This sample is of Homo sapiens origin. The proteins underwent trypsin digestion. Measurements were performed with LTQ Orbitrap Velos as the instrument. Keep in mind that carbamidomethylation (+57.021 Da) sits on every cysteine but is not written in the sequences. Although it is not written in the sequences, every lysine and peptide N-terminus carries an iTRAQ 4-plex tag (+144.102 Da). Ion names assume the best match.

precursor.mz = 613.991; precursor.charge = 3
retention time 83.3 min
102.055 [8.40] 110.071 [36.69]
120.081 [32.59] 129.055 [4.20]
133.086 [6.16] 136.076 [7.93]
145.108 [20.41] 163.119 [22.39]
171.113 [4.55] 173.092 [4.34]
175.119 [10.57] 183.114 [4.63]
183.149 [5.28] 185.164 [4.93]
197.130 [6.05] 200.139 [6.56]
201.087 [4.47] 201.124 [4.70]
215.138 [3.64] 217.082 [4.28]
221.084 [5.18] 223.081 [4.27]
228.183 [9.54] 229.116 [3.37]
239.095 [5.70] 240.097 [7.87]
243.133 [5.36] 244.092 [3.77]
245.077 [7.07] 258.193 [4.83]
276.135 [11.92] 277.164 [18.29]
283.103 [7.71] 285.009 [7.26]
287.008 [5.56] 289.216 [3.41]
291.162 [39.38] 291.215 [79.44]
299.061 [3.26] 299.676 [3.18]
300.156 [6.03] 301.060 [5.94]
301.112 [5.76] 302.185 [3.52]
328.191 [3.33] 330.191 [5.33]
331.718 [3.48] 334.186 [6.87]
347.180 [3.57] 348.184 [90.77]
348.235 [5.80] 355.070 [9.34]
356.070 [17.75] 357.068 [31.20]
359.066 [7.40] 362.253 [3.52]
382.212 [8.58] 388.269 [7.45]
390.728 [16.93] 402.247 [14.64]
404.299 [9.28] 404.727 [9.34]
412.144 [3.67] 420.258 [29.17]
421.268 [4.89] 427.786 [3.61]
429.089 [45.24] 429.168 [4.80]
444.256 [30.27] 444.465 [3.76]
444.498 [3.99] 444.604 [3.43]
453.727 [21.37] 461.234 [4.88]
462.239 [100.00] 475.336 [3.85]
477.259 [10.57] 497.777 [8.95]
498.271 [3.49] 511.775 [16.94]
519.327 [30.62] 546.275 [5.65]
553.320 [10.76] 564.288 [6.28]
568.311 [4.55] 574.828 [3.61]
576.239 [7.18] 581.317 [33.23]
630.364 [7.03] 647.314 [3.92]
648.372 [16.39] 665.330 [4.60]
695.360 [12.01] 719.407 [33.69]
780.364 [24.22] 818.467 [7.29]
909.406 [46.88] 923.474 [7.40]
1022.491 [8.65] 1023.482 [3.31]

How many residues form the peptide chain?
Peptide length = 14 residues.

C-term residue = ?
Lysine [K].

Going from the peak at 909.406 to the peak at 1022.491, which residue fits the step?
Measured gap 113.085 versus residue mass 113.084: a match to leucine or isoleucine (L/I).

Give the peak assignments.
291.215 y1
420.258 y2
519.327 y3
648.372 y4
719.407 y5
818.467 y6
330.191 b2
477.259 b3
564.288 b4
665.330 b5
780.364 b6
909.406 b7
1022.491 b8
402.247 y2-H2O
630.364 y4-H2O
546.275 b4-H2O
300.156 VAE internal
102.055 imm. E
120.081 imm. F
145.108 whole tag

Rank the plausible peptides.
  GQFSTDELVAEVEK [99%]

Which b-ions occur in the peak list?
b2, b3, b4, b5, b6, b7 and b8.

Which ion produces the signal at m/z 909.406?
Assignment for m/z 909.406: b7, i.e. the first 7 residues (GQFSTDE), charge 1+.

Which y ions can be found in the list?
y1, y2, y3, y4, y5 and y6.